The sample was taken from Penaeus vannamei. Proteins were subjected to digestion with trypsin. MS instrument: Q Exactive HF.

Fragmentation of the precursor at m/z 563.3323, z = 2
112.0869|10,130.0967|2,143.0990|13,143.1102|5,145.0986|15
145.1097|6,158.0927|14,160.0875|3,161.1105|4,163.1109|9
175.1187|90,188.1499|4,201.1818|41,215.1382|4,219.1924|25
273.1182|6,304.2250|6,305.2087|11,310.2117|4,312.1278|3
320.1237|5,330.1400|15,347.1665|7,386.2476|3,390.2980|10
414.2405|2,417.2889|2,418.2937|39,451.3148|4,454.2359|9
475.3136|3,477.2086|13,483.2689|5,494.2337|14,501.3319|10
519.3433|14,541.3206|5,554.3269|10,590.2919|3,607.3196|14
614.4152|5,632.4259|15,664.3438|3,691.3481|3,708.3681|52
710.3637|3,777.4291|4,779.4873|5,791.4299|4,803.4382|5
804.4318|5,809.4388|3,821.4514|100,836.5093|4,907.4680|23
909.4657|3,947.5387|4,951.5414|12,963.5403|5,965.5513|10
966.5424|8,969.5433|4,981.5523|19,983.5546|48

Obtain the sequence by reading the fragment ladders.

Precursor m/z 563.3323 at 2+ works out to 1124.650 Da neutral mass.

y ladder (C-terminus first), start = water + proton (19.018):
y1 175.1187: +156.1009 = R
y3 347.1665: +172.0478 = perhaps D + G (order unknown)
y4 494.2337: +147.0672 = F
y5 607.3196: +113.0859 = L/I
y6 708.3681: +101.0485 = T
From the end of the y ladder to the whole peptide (MH+): 417.29 = L/I with the terminal +304.21

With a proton (1.007) as the starting point, the b ladder from the N-terminus reads:
b1 418.2937: +417.2864 = L/I with the terminal +304.21
b2 519.3433: +101.0496 = T
b3 632.4259: +113.0826 = L/I
b4 779.4873: +147.0614 = F
b5 836.5093: +57.0220 = G
b6 951.5414: +115.0321 = D
Going from the last b ion to the whole peptide (MH+ minus water): 156.11 = R

With a calculated mass of 1124.650 Da, (itraq8)-LTLFGDR is the matched peptide. These steps cannot tell L from I.

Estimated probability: 0.99
Annotation: 112.0869 is imm. R-NH3, 158.0927 is y1-NH3, 175.1187 is y1, 215.1382 is int TL, 273.1182 is y2-NH3, 305.2087 is whole tag, 320.1237 is int FGD, 330.1400 is y3-NH3, 347.1665 is y3, 390.2980 is a1, 418.2937 is b1, 477.2086 is y4-NH3, 494.2337 is y4, 501.3319 is b2-H2O, 519.3433 is b2, 554.3269 is p-H2O++, 590.2919 is y5-NH3, 607.3196 is y5, 614.4152 is b3-H2O, 632.4259 is b3, 691.3481 is y6-NH3, 708.3681 is y6, 779.4873 is b4, 836.5093 is b5, 951.5414 is b6